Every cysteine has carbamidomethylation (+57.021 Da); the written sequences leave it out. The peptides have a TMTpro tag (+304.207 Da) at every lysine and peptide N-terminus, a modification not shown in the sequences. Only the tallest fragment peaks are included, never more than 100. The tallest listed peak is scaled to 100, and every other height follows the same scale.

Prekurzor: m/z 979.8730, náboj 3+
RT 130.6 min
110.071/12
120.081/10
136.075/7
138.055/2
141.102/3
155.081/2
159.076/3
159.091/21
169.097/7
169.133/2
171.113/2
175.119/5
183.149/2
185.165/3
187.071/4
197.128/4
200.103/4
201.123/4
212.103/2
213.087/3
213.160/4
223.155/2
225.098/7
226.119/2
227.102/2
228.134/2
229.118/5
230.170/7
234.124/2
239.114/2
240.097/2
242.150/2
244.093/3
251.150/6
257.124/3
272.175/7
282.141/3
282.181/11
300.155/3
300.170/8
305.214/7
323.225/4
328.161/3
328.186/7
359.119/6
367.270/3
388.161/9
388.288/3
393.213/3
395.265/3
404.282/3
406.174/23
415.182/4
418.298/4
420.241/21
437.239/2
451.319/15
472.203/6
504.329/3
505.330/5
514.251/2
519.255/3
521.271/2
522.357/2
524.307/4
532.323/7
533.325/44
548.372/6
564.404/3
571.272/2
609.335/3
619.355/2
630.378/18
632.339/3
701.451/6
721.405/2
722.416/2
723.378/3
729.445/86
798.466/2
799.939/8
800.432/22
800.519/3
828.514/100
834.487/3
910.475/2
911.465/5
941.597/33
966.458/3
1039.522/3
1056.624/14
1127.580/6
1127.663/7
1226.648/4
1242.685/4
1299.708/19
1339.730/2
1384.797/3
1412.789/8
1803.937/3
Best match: DIPVVIDADGLWLVAQQPALIHSY
Probability correct: 0.99
Modified residues: only the fixed ones
Elemental formula: C131[13C]7H214N30[15N]2O38
Theoretical neutral mass: 2936.5972 Da
Taxon: Mus musculus
Precursor neutral mass: 2936.597 Da
Peptide ends: one end was not made by the enzyme
Stretches of unproven order: A15-Q17, P18-A19, H22-Y24
Fragment matches: 406.174 is y3, 519.255 is y4, 632.339 is y5, 800.432 is y7, 1127.580 is y10, 1226.648 is y11, 1339.730 is y12, 420.241 is b1, 533.325 is b2, 630.378 is b3, 729.445 is b4, 828.514 is b5, 941.597 is b6, 1056.624 is b7, 1127.663 is b8, 1242.685 is b9, 1299.708 is b10, 1412.789 is b11, 388.161 is y3-H2O, 910.475 is y8-H2O, 911.465 is y8-NH3, 1039.522 is y9-NH3, 505.330 is a2, 701.451 is a4, 800.519 is a5, 1384.797 is a11, 141.102 is int. PA-CO, 159.076 is int. DA-CO, 169.097 is int. PA, 169.133 is int. PV-CO, 171.113 is int. GL, 185.165 is int. VI-CO, 187.071 is int. DA, 197.128 is int. PV, 200.103 is int. AQ, 201.123 is int. ID-CO, 213.160 is int. VI, 223.155 is int. IH-CO, 225.098 is int. HS, 226.119 is int. QP, 229.118 is int. ID, 244.093 is int. ADG, 251.150 is int. IH, 257.124 is int. QQ, 272.175 is int. LW-CO, 282.181 is int. PAL, 300.155 is int. IDA, 300.170 is int. LW, 328.161 is int. AQQ, 328.186 is int. VID, 359.119 is int. DADG, 395.265 is int. PALI, 415.182 is int. IDAD, 524.307 is int. PVVID, 532.323 is int. PALIH, 619.355 is int. PALIHS, 110.071 is imm H, 136.075 is imm Y, 159.091 is imm W, 305.214 is cleaved tag

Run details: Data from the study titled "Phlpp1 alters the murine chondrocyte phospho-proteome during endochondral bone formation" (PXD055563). The analysed material came from Mus musculus. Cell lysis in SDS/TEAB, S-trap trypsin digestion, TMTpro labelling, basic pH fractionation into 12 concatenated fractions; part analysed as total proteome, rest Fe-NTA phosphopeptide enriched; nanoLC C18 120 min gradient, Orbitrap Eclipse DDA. The sample: material: chondrocytes; extract: total protein (unenriched); fraction: 08. The protease here was trypsin.